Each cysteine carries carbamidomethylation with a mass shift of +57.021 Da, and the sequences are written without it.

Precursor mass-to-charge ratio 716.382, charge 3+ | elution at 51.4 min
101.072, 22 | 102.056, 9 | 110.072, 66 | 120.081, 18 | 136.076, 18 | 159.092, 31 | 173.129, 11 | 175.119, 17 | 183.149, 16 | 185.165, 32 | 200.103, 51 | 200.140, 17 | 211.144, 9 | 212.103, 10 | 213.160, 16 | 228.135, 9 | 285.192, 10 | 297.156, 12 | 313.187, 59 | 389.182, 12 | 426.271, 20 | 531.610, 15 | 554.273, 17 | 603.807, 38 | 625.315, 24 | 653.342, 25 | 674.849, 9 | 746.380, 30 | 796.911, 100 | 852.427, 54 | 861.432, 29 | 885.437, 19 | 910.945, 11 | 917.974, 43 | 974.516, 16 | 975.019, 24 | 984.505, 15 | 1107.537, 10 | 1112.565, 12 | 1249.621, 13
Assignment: [Carbamyl]-GVLLEPFVHQVGGHSCVLR
Match confidence: almost certain, 99%
Bonds covered: 10 of 18; From protein: Inositol hexakisphosphate kinase 2 (IP6K2, Q9UHH9); Observed mass: 2146.124 Da; Stretches of unproven order: G1-V2, P6-F7, G12-L18
Peak labels: 101.072 (immonium Q), 102.056 (immonium E), 110.072 (immonium H), 120.081 (immonium F), 175.119 (y1), 185.165 (int. VL-CO), 200.103 (b2), 200.140 (int. QV-CO), 213.160 (int. VL), 228.135 (int. QV), 285.192 (a3), 313.187 (b3), 426.271 (b4), 625.315 (y11^2), 674.849 (y12^2), 796.911 (y14^2), 852.427 (y15-H2O^2), 861.432 (y15^2), 885.437 (y8), 917.974 (y16^2), 974.516 (y17^2), 975.019 (y17^2 13C), 984.505 (y9), 1112.565 (y10), 1249.621 (y11)

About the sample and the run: Sample origin: Homo sapiens. The sample: strain: U2OS; material: cells; method: Q Exactive HF; fraction: F6. Digestion was done with trypsin. Peptide fragmentation: HCD.